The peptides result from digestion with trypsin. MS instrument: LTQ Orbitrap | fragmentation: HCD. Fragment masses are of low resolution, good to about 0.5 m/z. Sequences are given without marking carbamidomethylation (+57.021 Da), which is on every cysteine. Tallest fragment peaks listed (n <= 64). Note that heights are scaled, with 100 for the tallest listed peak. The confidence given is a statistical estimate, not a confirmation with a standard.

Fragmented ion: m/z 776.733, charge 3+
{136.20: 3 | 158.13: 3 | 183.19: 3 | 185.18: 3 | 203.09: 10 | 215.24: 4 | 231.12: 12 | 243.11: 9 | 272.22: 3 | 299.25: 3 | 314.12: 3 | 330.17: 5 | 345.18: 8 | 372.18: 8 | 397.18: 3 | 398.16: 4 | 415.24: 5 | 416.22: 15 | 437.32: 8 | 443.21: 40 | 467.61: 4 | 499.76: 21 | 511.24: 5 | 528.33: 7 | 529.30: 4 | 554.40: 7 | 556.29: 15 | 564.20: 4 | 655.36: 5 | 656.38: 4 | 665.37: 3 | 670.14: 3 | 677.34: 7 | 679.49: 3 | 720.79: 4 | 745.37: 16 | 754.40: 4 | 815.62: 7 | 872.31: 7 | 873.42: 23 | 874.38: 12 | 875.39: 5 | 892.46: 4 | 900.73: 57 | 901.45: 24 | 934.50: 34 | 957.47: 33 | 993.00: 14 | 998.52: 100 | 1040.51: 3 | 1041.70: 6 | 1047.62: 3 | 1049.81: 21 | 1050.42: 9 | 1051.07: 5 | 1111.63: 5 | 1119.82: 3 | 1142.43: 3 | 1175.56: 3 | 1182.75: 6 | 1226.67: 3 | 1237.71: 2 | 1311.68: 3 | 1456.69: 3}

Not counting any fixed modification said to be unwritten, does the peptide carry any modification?
Negative.

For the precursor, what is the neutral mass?
2327.177 Da, calculated as (m/z − 1.00728) × 3.

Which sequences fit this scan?
TENAIGLSRPDTTVPVLCQEK
Probability correct: 99%

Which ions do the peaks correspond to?
203.09 is a2, 231.12 is b2, 345.18 is b3, 398.16 is b4-H2O, 416.22 is b4, 437.32 is y7++, 529.30 is b5, 564.20 is y4, 677.34 is y5, 815.62 is y14++, 873.42 is y7, 874.38 is y7 iso1, 900.73 is y16++, 957.47 is y17++, 993.00 is y18++, 1049.81 is y19++, 1237.71 is b12-H2O

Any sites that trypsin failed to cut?
The peptide contains none.

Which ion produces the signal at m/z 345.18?
The ion at m/z 345.18 is b3, corresponding to the first 3 residues (TEN), charge 1+.